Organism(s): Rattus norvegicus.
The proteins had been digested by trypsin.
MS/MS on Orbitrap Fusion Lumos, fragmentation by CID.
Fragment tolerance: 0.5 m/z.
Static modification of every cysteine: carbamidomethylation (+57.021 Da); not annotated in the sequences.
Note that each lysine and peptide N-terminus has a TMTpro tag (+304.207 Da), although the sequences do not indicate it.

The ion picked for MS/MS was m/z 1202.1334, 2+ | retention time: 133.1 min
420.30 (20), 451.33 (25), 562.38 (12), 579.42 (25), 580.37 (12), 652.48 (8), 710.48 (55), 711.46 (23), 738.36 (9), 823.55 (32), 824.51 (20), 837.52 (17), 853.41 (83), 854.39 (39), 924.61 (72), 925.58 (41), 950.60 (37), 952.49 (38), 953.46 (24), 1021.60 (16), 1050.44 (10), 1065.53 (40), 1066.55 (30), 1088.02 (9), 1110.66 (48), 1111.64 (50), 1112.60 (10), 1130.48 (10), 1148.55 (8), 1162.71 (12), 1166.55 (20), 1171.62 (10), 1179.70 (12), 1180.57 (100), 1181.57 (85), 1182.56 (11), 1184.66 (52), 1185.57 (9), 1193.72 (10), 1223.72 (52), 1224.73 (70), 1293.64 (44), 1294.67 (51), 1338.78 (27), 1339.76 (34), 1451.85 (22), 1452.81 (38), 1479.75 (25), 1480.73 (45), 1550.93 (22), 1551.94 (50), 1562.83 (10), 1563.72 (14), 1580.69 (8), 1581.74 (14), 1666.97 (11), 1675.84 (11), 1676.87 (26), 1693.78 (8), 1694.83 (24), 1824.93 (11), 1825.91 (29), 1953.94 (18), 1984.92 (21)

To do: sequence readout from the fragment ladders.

Precursor at m/z 1202.1334 and 2+, hence neutral mass 2402.252 Da.

Series: y; read from: C-terminus; start: water plus a proton (19.018):
y1 451.33: +432.31 = K(+304.21)
y2 579.42: +128.09 = Q
y3 710.48: +131.06 = M
y4 823.55: +113.07 = L/I
y5 924.61: +101.06 = T
y6 1110.66: +186.05 = W
y7 1223.72: +113.06 = L/I
y8 1338.78: +115.06 = D
y9 1451.85: +113.07 = L/I
y10 1550.93: +99.08 = V
Between the last y ion and the whole peptide (MH+): 852.33 = unidentified residues

b series, N-terminal residue first, counted from a proton (1.007):
b1 420.30: +419.29 = D with the terminal +304.21
b ion 738.36: +318.06 = unidentified residues
b ion 853.41: +115.05 = D
b ion 952.49: +99.08 = V
b ion 1065.53: +113.04 = L/I
b ion 1180.57: +115.04 = D
b ion 1293.64: +113.07 = L/I
b ion 1479.75: +186.11 = W
b ion 1580.69: +100.94 = T
b ion 1693.78: +113.09 = L/I
b ion 1824.93: +131.15 = M
From the final b ion to the whole peptide (MH+ minus water): 560.32 = tentatively K(+304.21) + Q, order unknown

Result: D[318.06 Da]DVLDLWTLMQK, incomplete where a mass is shown. L stands for leucine or isoleucine, which have the same mass.

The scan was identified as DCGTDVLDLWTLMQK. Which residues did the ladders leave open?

318.06: C(cam)GT, 318.100 by calculation
Calculated mass 2402.247 Da; observed 2402.252 Da.

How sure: near certain, 99%
Assignments: 1180.57 = b(8); 1181.57 = b(8) iso1; 853.41 = b(5); 924.61 = y(5); 710.48 = y(3); 1223.72 = y(7); 1110.66 = y(6); 1293.64 = b(9); 925.58 = y(5) iso1; 1065.53 = b(7); 854.39 = b(5) iso1; 952.49 = b(6); 823.55 = y(4); 1066.55 = b(7) iso1; 1338.78 = y(8); 579.42 = y(2); 451.33 = y(1); 1479.75 = b(10); 953.46 = b(6) iso1; 711.46 = y(3) iso1; 1451.85 = y(9); 1550.93 = y(10); 824.51 = y(4) iso1; 420.30 = b(1); 562.38 = y(2)-NH3 or b(2)-H2O; 1824.93 = b(13); 1675.84 = b(12)-H2O; 1562.83 = b(11)-H2O; 738.36 = b(4); 1580.69 = b(11); 1693.78 = b(12)